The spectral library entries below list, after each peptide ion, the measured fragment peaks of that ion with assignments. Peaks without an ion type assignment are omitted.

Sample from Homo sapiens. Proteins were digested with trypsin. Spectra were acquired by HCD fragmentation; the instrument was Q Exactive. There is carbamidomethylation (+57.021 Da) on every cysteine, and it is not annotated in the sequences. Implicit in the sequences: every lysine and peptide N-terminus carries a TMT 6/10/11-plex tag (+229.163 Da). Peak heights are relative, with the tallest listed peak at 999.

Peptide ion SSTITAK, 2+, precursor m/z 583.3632
[230.17, 999] = intact tag;
[289.21, 141] = a1;
[317.20, 172] = b1;
[376.24, 69] = a2;
[376.28, 389] = y1;
[404.23, 187] = b2;
[447.31, 344] = y2;
[477.29, 189] = a3;
[487.27, 111] = b3-H2O;
[505.28, 496] = b3;
[548.36, 472] = y3;
[574.36, 174] = prec-H2O^2+;
[590.37, 175] = a4;
[600.35, 39] = b4-H2O;
[618.37, 394] = b4;
[661.45, 141] = y4;
[701.40, 71] = b5-H2O;
[719.41, 238] = b5;
[762.50, 43] = y5;
[772.43, 56] = b6-H2O;
[790.45, 63] = b6;
[849.53, 106] = y6
How sure: confident